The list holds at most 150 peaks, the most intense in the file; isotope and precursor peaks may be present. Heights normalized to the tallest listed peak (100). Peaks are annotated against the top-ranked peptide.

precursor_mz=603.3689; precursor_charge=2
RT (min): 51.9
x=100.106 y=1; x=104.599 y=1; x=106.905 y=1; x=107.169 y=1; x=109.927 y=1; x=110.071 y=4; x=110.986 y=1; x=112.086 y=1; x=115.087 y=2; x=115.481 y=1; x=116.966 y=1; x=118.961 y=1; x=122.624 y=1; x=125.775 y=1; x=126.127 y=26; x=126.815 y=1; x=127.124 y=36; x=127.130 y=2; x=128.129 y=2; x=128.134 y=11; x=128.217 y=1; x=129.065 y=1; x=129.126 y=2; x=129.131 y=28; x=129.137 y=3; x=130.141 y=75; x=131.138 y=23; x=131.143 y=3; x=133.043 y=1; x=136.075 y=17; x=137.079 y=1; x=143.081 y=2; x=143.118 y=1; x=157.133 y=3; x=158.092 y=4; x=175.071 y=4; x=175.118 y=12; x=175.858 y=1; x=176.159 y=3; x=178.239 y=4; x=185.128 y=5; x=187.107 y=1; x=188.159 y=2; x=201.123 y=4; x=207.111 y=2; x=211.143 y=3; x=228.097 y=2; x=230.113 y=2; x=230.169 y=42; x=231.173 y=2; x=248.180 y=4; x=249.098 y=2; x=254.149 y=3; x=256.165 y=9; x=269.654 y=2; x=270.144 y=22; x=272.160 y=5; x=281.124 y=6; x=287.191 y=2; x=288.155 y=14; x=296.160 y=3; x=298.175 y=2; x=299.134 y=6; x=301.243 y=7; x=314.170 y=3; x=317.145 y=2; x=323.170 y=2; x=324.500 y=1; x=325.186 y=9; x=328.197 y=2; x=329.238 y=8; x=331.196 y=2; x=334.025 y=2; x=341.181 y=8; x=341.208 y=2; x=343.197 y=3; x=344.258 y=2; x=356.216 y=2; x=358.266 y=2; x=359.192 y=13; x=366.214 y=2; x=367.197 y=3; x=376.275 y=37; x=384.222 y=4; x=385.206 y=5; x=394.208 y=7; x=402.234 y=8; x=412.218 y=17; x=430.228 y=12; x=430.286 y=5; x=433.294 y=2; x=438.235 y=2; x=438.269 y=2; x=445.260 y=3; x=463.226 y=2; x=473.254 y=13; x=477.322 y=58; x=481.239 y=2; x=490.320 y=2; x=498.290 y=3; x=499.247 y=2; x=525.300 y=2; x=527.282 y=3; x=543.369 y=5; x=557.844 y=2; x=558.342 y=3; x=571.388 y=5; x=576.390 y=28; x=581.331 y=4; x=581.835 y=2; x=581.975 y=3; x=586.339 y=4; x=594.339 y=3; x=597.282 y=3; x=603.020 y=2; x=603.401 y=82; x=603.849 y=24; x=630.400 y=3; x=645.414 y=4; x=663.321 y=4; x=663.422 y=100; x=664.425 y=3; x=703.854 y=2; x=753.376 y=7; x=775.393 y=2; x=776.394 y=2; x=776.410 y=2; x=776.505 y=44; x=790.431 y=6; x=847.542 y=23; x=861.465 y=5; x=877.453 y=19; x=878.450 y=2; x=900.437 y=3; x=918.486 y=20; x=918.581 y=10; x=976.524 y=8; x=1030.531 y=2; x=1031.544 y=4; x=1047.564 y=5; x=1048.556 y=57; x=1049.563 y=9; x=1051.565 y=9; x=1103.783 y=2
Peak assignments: int. AA-28 = 115.087; tag reporter = 126.127; tag reporter = 127.124; tag reporter = 127.130; tag reporter = 128.129; tag reporter = 128.134; tag reporter = 129.126; tag reporter = 129.131; tag reporter = 129.137; tag reporter = 130.141; tag reporter = 131.138; tag reporter = 131.143; int. AA = 143.081; int. IA-28 = 157.133; b2 = 175.071; int. IA = 185.128; int. SV = 187.107; int. SI = 201.123; cleaved tag = 230.169; cleaved tag+i = 231.173; int. SIA-18 = 254.149; int. IAA = 256.165; b3-18 = 270.144; int. SIA = 272.160; b3 = 288.155; a4 = 331.196; b4-18 = 341.181; int. SIAA = 343.197; y1-18 = 358.266; b4 = 359.192; y1 = 376.275; a5 = 402.234; b5-18 = 412.218; b5 = 430.228; y2 = 477.322; b6-18 = 525.300; y3 = 576.390; y4-18 = 645.414; y4 = 663.422; y4+i = 664.425; y5 = 776.505; y6 = 847.542; y7 = 918.581
Assignment: SSIAAISVTK[+229.1629] 99%
Monoisotopic mass: 1204.7230 Da
Explained intensity: 57%
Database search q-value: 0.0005
Protein: AIG1-type G domain-containing protein (A0ABI8AAE0)
Residues: 178-187
Neutral mass: 1204.723 Da
Residues the ladder does not order: none

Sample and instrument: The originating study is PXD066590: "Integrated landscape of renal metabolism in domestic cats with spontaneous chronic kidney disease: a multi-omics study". In terms of species, the sample is from Felis catus. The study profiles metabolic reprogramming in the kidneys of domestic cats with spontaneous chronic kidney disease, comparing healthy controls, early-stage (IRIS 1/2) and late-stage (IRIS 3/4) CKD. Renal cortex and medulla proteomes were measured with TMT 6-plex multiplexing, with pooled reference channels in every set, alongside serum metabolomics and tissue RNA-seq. The sample: material: kidney cortex. The sample was digested using trypsin. Acquired on Orbitrap Fusion Lumos.